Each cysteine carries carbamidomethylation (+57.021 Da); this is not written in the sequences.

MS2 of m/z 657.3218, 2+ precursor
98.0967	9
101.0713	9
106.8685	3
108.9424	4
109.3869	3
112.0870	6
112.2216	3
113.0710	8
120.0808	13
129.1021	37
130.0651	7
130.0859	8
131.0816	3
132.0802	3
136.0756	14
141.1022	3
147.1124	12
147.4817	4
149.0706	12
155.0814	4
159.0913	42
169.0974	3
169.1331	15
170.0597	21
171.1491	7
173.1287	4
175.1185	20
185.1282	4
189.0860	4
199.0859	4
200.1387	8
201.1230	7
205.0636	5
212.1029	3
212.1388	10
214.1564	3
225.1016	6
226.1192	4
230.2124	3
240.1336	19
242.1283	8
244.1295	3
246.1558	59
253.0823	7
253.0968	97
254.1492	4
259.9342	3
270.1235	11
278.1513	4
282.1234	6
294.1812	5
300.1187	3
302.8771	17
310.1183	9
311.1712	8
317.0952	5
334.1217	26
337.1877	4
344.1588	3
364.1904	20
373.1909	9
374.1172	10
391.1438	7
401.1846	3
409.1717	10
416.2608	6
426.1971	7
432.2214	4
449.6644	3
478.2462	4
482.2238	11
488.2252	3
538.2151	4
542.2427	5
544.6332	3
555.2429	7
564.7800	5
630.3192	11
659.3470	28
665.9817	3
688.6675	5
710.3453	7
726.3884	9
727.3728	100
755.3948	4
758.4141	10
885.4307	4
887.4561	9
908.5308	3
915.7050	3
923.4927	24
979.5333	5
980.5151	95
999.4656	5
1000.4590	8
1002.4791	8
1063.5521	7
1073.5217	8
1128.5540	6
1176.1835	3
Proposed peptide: WM(+15.99)GPVPPTAN(+0.98)AR, near certain, 99%
Backbone bonds with an ion: 7 of 11 | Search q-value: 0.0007 | Source protein: Glutathione S-transferase kappa 1 (Gstk1, Q9DCM2) | Organism: Mus musculus | Observed mass: 1312.629 Da
Fragment annotation:
727.3728 y7
980.5151 y10
246.1558 y2
159.0913 imm. W
334.1217 b2
923.4927 y9
175.1185 y1
364.1904 y7²⁺
270.1235 b2-CH4SO
630.3192 y6
482.2238 internal PPTAN(+0.98)
710.3453 y7-NH3
391.1438 b3
1063.5521 y11-CH4SO
112.0870 imm. R-NH3
294.1812 internal PVP
254.1492 internal GPV
432.2214 y4
401.1846 internal M(+15.99)GPV
344.1588 y3-NH3

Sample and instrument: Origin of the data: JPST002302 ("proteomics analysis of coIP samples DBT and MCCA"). Sample source (organism): Mus musculus. Recorded for this sample: genotype: wild type; treatment: IgG control pull-down. Digestion of the proteins employed trypsin. Note that the data were acquired on Q Exactive with HCD fragmentation.